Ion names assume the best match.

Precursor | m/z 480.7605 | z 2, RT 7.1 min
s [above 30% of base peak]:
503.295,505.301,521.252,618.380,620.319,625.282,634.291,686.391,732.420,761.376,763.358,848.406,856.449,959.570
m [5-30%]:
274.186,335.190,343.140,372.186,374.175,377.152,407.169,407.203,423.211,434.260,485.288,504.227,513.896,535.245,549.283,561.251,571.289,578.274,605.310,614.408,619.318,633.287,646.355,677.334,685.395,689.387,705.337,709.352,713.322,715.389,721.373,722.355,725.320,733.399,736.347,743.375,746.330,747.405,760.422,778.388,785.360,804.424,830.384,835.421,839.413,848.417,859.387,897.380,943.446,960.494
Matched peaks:
y5: 505.301
y7: 732.420
y6: 618.380
y4: 434.260
y7-NH3: 715.389
y3: 335.190
b7-H2O: 709.352
b3: 343.140
Best match: NNNLAVTSK (fairly high, 90%)
Modified residues: none
Elemental formula: C39H69N13O15
Share of listed intensity explained: 14%
Cleavages seen: 5 of 8
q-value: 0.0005
Protein match: V-type proton ATPase subunit C 1 (ATP6V1C1, P21283)
Location: 29-37
Taxon: Homo sapiens
Residues whose order the peaks leave open: T7-K9

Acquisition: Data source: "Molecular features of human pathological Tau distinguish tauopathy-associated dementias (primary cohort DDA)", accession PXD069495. Species: Homo sapiens. The sample: material: cerebral cortex; clinical group: chronic traumatic encephalopathy; extract: sarkosyl-insoluble fraction. The protein sample was treated with trypsin for digestion. The spectra were recorded on timsTOF Pro.